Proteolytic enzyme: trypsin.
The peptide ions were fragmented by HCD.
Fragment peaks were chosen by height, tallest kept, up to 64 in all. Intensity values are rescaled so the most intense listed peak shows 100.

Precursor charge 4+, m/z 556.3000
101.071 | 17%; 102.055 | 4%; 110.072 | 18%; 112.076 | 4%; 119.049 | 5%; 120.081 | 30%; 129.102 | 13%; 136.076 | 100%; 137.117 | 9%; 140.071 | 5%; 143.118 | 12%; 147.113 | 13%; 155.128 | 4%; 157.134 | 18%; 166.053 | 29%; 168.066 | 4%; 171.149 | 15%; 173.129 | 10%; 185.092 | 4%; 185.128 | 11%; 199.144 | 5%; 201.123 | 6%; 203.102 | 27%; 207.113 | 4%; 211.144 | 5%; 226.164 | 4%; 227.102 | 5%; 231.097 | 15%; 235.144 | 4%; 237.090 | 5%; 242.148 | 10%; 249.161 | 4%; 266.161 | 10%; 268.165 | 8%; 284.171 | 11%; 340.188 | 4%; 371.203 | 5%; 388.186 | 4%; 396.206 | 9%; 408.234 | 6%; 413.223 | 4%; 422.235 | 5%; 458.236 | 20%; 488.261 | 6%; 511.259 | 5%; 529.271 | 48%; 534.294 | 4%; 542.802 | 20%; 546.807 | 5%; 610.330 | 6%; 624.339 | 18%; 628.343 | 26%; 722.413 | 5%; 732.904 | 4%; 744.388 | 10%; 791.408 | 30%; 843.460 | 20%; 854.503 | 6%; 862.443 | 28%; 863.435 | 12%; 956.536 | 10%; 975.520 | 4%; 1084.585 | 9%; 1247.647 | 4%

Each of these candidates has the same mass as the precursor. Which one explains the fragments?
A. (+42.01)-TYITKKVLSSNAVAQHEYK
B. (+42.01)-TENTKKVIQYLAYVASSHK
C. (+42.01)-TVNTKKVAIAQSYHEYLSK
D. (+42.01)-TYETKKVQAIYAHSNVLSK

B = (+42.01)-TENTKKVIQYLAYVASSHK. Number of matched b and y ions: 2 for A, 19 for B, 1 for C and 2 for D.

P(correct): 0.95
Assignments:
| m/z | ion |
|---|---|
| 101.071 | imm(Q) |
| 102.055 | imm(E) |
| 110.072 | imm(H) |
| 129.102 | y1-H2O |
| 136.076 | imm(Y) |
| 147.113 | y1 |
| 157.134 | LA-CO internal |
| 185.128 | LA internal |
| 242.148 | IQ internal |
| 266.161 | y2-H2O |
| 284.171 | y2 |
| 371.203 | y3 |
| 396.206 | y7²⁺ |
| 413.223 | b7-H2O²⁺ |
| 422.235 | b7²⁺ |
| 458.236 | y4 |
| 488.261 | y9²⁺ |
| 511.259 | y5-H2O |
| 529.271 | y5 |
| 534.294 | b9-NH3²⁺ |
| 542.802 | b9²⁺ |
| 610.330 | y6-H2O |
| 624.339 | b10²⁺ |
| 628.343 | y6 |
| 744.388 | b6 |
| 791.408 | y7 |
| 843.460 | b7 |
| 862.443 | y8 |
| 956.536 | b8 |
| 975.520 | y9 |
| 1084.585 | b9 |
| 1247.647 | b10 |